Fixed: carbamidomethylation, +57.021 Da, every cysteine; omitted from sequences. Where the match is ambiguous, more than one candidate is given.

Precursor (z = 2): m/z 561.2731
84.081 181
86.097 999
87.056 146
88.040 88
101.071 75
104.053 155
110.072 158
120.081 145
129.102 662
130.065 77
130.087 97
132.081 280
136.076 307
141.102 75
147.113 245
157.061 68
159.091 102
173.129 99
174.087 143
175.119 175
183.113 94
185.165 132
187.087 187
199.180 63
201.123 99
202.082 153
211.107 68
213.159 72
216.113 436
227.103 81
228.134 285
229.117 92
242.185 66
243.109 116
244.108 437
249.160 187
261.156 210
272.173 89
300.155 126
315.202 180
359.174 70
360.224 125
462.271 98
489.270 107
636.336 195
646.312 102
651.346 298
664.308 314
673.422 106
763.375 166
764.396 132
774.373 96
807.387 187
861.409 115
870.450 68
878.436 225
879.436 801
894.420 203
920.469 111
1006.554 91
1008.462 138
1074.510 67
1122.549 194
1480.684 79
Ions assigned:
  147.113 y1 +K
  261.156 y2 +N
  360.224 y3 +V
  489.270 y4 +E
  636.336 y5 +F
  764.396 y6 +Q
  878.436 y7 +N
  244.108 b2 +GW
  129.102 y1-H2O
  130.087 y1-NH3
  861.409 y7-NH3
  216.113 a2
  84.081 imm K-NH3
  87.056 imm N
  101.071 imm Q
  120.081 imm F
  159.091 imm W
Sequence: GWNQFEVNK - 0.99
Formula: C51H72N14O15
Calculated monoisotopic mass: 1120.5302 Da
Precursor error: +1.3 ppm
Bonds covered: 7 of 8
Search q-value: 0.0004
Precursor neutral mass: 1120.532 Da

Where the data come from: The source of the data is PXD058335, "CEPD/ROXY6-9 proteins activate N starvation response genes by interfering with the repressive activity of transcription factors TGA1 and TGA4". Source organism: Arabidopsis thaliana. Sample details: strain: Col-0; material: root; treatment: biotin 150 µM, 1 h; extract: streptavidin pull-down of biotinylated proteins. The sample was digested using trypsin. MS used: Q Exactive HF. Fragment m/z values are singly charged equivalents where a charge could be assigned, and as recorded otherwise.